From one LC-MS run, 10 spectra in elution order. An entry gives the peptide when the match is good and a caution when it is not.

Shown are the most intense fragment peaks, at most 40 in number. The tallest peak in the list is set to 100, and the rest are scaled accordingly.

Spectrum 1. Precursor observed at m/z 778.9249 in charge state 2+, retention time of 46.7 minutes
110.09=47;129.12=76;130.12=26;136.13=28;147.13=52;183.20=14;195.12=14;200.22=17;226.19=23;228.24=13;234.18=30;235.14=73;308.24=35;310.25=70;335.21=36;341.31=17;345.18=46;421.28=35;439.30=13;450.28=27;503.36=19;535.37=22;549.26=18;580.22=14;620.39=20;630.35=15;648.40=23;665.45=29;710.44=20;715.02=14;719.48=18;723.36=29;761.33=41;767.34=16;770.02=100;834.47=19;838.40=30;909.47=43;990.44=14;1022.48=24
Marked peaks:
y1	147.13
y2	310.25
y3	439.30
y6	723.36
y7	838.40
y8	909.47
y9	1022.48
y10²⁺	580.22
y12²⁺	665.45
y13²⁺	715.02
b2	228.24
b3	341.31
b5	535.37
b6	648.40
b7	719.48
b8	834.47
y1-H2O	129.12
b6-H2O	630.35
a2	200.22
a6	620.39
parent-H2O²⁺	770.02
imm. H	110.09
imm. Y	136.13
Candidates, best first: {"KVIGHLAN(deam)GNLEYK": "high, 99%"}
PTMs: deamidation on N8
Cleavages seen: 11 of 13
Order not fixed by the main ion series: G9-L11

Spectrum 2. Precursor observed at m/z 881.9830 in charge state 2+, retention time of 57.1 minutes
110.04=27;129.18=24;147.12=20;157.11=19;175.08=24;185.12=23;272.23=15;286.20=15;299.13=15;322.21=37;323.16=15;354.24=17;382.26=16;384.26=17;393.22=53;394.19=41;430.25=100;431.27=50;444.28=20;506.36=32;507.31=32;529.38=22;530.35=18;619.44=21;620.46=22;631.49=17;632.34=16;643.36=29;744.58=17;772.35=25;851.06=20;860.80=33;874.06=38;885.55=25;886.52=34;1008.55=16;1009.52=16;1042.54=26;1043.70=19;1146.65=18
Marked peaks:
y1	147.12
b2	185.12
b3	322.21
b4	393.22
b5	506.36
b6	619.44
b11²⁺	631.49
y1-H2O	129.18
y10-H2O²⁺	620.46
a2	157.11
imm. H	110.04
Candidates, best first: {"(+26)-TGHALLHTLYQQNLK": "fairly high, 90%"}
PTMs: an acetaldehyde adduct on the N-terminus
Cleavages seen: 7 of 14
Order not fixed by the main ion series: T1-G2, H7-Q11, Q12-L14

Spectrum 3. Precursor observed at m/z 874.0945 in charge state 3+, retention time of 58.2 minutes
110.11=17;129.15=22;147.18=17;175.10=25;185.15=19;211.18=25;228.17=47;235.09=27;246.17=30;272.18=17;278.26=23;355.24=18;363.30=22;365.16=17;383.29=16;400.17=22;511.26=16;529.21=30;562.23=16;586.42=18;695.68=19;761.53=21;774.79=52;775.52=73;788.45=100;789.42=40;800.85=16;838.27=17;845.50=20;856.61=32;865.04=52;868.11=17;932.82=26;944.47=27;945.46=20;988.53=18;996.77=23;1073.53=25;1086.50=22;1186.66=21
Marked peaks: nothing assigned
Candidates, best first: no peptide assigned

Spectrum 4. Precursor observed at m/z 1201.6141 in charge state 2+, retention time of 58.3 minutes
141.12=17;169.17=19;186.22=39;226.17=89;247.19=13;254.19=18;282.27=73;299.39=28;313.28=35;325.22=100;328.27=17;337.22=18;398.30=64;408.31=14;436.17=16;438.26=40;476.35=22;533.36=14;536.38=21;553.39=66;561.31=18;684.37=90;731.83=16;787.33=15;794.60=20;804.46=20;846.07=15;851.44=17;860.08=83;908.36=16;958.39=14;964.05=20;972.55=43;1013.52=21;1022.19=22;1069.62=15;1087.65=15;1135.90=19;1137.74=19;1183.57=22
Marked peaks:
y2	247.19
y6	684.37
b2	299.39
b3	398.30
b4	561.31
b9	1069.62
b10	1183.57
b13²⁺	731.83
b15²⁺	860.08
b17²⁺	972.55
b18²⁺	1022.19
b2-NH3	282.27
a4	533.36
Candidates, best first: {"LK(cam)VYAGNEHNHAAQQPQVLDI": "medium, 70%"}

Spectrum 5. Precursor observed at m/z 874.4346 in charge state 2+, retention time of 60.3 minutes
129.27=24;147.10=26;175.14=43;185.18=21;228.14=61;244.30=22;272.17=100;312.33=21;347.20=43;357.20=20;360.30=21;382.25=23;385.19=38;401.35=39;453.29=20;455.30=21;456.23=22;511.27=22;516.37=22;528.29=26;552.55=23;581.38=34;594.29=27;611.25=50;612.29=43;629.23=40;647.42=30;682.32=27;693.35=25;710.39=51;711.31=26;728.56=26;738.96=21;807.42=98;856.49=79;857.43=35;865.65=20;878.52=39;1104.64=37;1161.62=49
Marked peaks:
y1	175.14
y3	401.35
y4	516.37
y5	710.39
y6	807.42
y7	878.52
y9	1104.64
y10	1161.62
y10²⁺	581.38
y12²⁺	682.32
y13²⁺	738.96
b3	272.17
b4	385.19
y5-NH3	693.35
a3	244.30
a4	357.20
parent-H2O²⁺	865.65
y5 isotope	711.31
Candidates, best first: {"GDVISDGPEAPH(cam)DILR": "medium, 75%"}

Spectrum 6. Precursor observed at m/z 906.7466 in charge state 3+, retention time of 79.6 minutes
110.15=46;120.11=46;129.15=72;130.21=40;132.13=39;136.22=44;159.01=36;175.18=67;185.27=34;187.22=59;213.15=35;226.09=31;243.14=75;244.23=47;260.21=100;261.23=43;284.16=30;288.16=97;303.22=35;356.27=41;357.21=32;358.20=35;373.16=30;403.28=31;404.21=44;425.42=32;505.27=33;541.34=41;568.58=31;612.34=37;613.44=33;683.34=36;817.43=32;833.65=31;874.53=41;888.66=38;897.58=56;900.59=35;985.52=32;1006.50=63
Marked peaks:
y1	175.18
y2	303.22
y3	404.21
y4	541.34
y5	612.34
y6	683.34
y8	1006.50
b2	288.16
a2	260.21
imm. H	110.15
imm. F	120.11
imm. Y	136.22
imm. W	159.01
Candidates, best first: {"TWNGFTVFNDQITADC(cam)YAAHTQR isolated at M+2": "medium, 80%", "TWN(deam)GFTVFNDQITADC(cam)YAAHTQR isolated at M+1": "very low, 5%"}
A deamidated peptide is hard to tell from a heavier isotope of the unmodified one.
Protein: Uncharacterized protein (SPN3US_0244, G5DEY7)

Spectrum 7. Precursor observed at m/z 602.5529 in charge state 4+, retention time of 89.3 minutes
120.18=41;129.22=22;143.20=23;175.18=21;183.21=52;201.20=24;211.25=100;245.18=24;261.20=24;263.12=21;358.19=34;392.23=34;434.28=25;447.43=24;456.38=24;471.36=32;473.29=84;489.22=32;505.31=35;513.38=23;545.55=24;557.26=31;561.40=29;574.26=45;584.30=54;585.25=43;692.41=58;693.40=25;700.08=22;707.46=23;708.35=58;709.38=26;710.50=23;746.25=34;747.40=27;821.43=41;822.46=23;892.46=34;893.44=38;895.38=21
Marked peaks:
y1	175.18
y3	434.28
y4	505.31
y12²⁺	700.08
y14²⁺	821.43
b2	201.20
b8	895.38
Candidates, best first: {"AEAHEIDELNILHATMLAMQR isolated at M+1": "medium, 80%"}

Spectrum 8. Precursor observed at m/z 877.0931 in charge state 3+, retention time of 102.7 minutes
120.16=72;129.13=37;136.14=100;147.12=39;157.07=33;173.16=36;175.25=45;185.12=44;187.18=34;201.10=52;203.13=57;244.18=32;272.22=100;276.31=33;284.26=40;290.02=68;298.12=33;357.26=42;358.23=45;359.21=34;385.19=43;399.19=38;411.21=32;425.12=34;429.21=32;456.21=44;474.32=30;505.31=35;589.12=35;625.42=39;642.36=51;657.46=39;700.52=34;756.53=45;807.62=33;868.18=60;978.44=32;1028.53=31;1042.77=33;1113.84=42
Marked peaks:
y1	147.12
y5	505.31
y6	642.36
y9	1028.53
y12²⁺	700.52
y14²⁺	807.62
y17²⁺	978.44
y18²⁺	1042.77
y20²⁺	1113.84
b2	203.13
b3	290.02
b5	474.32
y1-H2O	129.13
Candidates, best first: {"SDSLAAEEVLTLANWC(cam)LLHDAGDK isolated at M+1": "high, 99%"}
PTMs: carbamidomethylation on C16
Cleavages seen: 12 of 23
Order not fixed by the main ion series: S1-D2, E8-L10, T11-L12, A13-W15, C16-L18, D20-D23

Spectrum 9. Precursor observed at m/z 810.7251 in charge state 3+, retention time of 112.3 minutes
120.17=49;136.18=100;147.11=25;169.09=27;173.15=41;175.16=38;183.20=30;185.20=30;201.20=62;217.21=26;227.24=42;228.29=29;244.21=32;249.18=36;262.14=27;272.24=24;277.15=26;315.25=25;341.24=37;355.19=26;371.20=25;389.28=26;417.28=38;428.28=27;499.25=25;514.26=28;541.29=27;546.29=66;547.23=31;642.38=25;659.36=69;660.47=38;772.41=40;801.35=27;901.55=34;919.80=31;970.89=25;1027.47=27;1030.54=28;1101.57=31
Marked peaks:
y1	175.16
y4	417.28
y5	546.29
y6	659.36
y7	772.41
y8	901.55
y9	1030.54
y10	1101.57
b4	371.20
b5	499.25
y6-NH3 or y12-H2O²⁺	642.38
y5 isotope	547.23
y6 isotope	660.47
Candidates, best first: {"GSPEQAEQMGISLAEELLENGAR isolated at M+1": "fairly high, 90%"}
PTMs: none
Cleavages seen: 10 of 22
Order not fixed by the main ion series: G1-E4, A6-L13, N20-A22

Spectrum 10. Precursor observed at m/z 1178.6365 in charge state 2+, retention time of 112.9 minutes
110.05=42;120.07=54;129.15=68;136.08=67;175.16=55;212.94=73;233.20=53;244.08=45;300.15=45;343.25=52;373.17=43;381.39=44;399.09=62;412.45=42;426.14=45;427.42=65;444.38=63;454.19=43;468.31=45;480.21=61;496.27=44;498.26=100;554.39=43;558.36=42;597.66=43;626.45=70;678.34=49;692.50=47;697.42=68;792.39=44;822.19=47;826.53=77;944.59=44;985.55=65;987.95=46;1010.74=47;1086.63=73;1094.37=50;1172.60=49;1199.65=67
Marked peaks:
y9	985.55
y10	1086.63
y11	1199.65
b2	212.94
b3	300.15
b4	399.09
b5	498.26
b7	626.45
b8	697.42
b9	826.53
y1-H2O	129.15
b5-H2O	480.21
imm. F	120.07
Candidates, best first: {"(+26)-EGSVVGAAEALFLTPQTITGQIK": "fairly high, 90%"}
PTMs: an acetaldehyde adduct on the N-terminus
Cleavages seen: 10 of 22
Order not fixed by the main ion series: E1-G2, G6-A7, A10-F12, P15-K23

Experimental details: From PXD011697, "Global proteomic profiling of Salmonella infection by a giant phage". Source organism: Salmonella phage SPN3US. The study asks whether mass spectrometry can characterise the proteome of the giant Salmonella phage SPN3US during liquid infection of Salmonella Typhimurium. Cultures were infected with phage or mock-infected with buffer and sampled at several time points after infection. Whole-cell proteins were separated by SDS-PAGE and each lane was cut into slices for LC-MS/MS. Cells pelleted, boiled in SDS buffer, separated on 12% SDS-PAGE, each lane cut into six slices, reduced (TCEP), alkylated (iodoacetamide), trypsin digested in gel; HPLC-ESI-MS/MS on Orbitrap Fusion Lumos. Conditions of this sample: material: cells; medium: M9CA medium with glucose. Protease for the digest: trypsin. These spectra were measured on Orbitrap Fusion Lumos. Fragments were measured at unit resolution, so match them within 0.5 m/z.